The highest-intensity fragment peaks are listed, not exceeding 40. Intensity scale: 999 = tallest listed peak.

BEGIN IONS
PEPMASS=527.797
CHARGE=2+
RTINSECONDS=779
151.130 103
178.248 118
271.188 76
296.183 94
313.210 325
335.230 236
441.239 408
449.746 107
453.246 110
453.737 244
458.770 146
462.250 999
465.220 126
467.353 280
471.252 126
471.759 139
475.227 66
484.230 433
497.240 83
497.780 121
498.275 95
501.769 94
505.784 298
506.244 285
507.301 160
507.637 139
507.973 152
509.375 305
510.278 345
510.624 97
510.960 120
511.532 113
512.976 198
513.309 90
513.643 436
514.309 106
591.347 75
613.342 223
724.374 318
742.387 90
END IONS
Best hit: RREPGGNRL (0.99)
Modifications: none | Molecular formula: C42H75N19O13 | Calculated monoisotopic mass: 1053.5792 Da | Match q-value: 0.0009 | From protein: Fatty acid synthase (FASN, P49327) | Taxon: Homo sapiens | Neutral mass: 1053.579 Da
Peak identities: {"462.250": "b8++", "313.210": "b2", "724.374": "y7-H2O", "453.737": "b8-NH3++", "613.342": "y6", "453.246": "b8-H2O++", "449.746": "y8++", "296.183": "b2-NH3", "742.387": "y7"}

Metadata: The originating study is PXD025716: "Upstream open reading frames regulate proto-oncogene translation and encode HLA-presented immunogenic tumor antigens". The analysed material came from Homo sapiens. Sample details: material: CD34-enriched hematopoietic progenitor cells from mobilized blood; clinical group: benign (no hematological malignancy); extract: HLA class I peptides (W6/32 immunoaffinity); method: nano-LC-MS/MS, Orbitrap Fusion Lumos, CID, positive. No protease step here; the peptides were measured undigested. The data were collected using CID fragmentation.